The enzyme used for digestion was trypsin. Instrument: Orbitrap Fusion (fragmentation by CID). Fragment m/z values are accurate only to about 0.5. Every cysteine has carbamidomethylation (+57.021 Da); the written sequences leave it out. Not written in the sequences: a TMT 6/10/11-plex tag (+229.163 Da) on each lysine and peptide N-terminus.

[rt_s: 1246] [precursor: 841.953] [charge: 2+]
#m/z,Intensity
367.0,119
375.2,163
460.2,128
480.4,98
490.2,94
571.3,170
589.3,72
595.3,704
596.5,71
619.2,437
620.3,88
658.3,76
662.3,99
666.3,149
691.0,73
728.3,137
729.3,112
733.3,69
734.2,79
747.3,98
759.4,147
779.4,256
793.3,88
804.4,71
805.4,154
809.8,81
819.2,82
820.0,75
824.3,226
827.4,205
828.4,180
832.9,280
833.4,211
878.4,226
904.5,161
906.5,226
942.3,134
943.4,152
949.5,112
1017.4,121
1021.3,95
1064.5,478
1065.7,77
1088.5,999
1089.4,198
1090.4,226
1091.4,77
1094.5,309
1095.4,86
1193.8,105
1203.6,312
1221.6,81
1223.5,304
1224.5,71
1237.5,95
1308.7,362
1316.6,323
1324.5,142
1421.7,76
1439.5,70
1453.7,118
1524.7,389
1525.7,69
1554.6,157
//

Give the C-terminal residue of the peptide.
R, arginine.

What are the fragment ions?
375.2 -> y3 | 490.2 -> y4 | 619.2 -> y5 | 734.2 -> y6 | 805.4 -> y7 | 904.5 -> y8 | 1017.4 -> y9 | 1088.5 -> y10 | 1203.6 -> y11 | 1316.6 -> y12 | 480.4 -> b2 | 595.3 -> b3 | 666.3 -> b4 | 779.4 -> b5 | 878.4 -> b6 | 949.5 -> b7 | 1064.5 -> b8 | 1308.7 -> b10 | 1421.7 -> b11 | 832.9 -> parent-H2O(2+) | 620.3 -> y5 iso1 | 1065.7 -> b8 iso1 | 1089.4 -> y10 iso1

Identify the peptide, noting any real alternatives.
HLDALVADEDLSR
Confidence: 99%

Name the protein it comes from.
ATP-dependent protease ATPase subunit HslU (hslU, P0A6H6), residues 428 to 440.